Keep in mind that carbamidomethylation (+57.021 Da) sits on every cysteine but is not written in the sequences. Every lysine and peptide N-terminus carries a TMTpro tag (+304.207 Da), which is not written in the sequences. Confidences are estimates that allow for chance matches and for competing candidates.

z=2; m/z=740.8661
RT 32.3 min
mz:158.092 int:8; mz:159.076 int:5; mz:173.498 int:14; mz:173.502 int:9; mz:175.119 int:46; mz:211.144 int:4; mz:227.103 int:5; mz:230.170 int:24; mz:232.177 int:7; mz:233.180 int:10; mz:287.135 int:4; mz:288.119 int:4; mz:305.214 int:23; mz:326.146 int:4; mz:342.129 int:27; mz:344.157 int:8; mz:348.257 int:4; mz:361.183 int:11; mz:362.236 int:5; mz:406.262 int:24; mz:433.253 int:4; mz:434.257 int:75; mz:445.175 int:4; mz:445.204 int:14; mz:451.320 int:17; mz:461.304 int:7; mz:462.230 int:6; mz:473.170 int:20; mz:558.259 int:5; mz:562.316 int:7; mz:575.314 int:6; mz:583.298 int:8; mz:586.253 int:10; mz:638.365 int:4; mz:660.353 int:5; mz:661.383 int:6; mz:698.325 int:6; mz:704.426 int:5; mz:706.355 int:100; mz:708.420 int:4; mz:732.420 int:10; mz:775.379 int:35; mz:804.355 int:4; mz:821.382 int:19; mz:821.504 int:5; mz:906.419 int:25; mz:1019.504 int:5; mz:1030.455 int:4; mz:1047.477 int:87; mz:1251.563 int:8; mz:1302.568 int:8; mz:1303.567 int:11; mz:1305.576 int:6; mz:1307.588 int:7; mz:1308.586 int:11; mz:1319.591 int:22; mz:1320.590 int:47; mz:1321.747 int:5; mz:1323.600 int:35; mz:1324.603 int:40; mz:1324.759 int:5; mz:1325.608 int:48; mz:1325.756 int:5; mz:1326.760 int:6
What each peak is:
175.12 → y1
361.18 → y3
462.23 → y4
575.31 → y5
706.36 → y6
821.38 → y7
1047.48 → y9
434.26 → b1
660.35 → b3
775.38 → b4
906.42 → b5
1019.50 → b6
158.09 → y1-NH3
287.14 → y2-NH3
344.16 → y3-NH3
445.20 → y4-NH3
804.36 → y7-NH3
1030.46 → y9-NH3
406.26 → a1
159.08 → internal TG
227.10 → internal PE
288.12 → internal TGE
342.13 → internal PED
473.17 → internal PEDM
586.25 → internal PEDMI
305.21 → intact tag
Peptide call: EPEDMITGER
Conf.: firm
Other possibilities: n/a
Formula: C55[13C]7H102N14[15N]2O23S; Calculated monoisotopic mass: 1479.7200 Da; Precursor mass error: -1.6 ppm; Cleavages seen: 7 of 9; Residues whose order the peaks leave open: P2-E3, G8-E9

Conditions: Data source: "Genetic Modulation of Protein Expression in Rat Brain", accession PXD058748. Organism(s): Rattus norvegicus. Conditions of this sample: material: whole brain. Proteolytic enzyme: trypsin. The mass spectrometer used was Orbitrap Fusion, with HCD as the fragmentation method.